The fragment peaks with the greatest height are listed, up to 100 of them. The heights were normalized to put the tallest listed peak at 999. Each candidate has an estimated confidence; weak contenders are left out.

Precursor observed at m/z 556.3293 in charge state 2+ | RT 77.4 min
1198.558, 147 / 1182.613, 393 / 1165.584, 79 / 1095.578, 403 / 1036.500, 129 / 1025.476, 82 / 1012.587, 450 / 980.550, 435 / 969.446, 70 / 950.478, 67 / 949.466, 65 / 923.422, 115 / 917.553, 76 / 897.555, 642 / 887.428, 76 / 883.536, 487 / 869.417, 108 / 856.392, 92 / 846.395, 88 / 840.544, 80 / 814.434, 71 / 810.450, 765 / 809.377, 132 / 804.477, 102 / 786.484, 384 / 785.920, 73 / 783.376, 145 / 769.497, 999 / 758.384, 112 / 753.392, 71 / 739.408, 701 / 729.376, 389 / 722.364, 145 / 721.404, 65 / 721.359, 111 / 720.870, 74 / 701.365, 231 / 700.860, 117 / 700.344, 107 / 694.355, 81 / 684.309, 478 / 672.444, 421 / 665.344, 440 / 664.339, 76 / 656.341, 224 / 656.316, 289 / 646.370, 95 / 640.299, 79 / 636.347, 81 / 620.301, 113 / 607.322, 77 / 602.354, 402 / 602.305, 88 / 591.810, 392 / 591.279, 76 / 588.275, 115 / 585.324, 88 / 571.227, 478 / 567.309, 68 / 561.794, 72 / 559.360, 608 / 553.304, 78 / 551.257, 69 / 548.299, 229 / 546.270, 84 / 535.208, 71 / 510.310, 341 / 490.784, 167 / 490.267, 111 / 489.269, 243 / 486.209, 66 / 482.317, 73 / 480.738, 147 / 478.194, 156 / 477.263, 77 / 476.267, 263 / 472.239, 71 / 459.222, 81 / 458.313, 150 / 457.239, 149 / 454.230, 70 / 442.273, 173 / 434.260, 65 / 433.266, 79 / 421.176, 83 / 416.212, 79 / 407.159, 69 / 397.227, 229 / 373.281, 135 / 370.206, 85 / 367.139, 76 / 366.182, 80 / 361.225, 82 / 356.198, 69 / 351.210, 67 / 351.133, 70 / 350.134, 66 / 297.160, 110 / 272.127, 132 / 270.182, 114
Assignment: VDGAPLWLLK - very strong, 99%
Molecular formula: C54H86N12O13; Calculated mass: 1110.6437 Da; Mass error: +0.3 ppm; Termini: one end was not made by the enzyme
Peak identities: [(373.281, "y3"), (559.360, "y4"), (672.444, "y5"), (769.497, "y6"), (897.555, "y8"), (1012.587, "y9"), (272.127, "b3"), (397.227, "internal PLW"), (510.310, "internal PLWL")]

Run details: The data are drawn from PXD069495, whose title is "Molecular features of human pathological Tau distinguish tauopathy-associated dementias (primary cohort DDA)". Sample species: Homo sapiens. Sample conditions: material: cerebral cortex; clinical group: chronic traumatic encephalopathy; extract: sarkosyl-insoluble fraction. Proteins were cut into peptides with trypsin. Spectra were acquired on timsTOF Pro.